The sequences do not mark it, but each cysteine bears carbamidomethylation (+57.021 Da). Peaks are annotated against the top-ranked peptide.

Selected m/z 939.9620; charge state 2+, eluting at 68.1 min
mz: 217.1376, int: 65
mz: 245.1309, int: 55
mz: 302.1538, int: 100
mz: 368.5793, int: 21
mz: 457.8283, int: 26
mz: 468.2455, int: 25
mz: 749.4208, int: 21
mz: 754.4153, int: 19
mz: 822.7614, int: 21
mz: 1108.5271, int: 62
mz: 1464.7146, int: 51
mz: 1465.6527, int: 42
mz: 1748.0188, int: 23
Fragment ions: 468.2455: y4; 1108.5271: y10; 245.1309: b2; 302.1538: b3; 217.1376: a2
Suggested sequence: MLGLPASTPEEGVESYAK
Confidence in the match: possible, 60%
Next best: none found

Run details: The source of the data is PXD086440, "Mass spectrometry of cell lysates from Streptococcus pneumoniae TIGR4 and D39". Organisms in this study: Streptococcus pneumoniae TIGR4 and Streptococcus pneumoniae D39. Sample details: strain: D39; genotype: wild type; material: cell lysate; extract: size-exclusion fractions 4-5, >10 kDa, SDS-PAGE band. The proteins underwent trypsin digestion. Instrument = Q Exactive HF.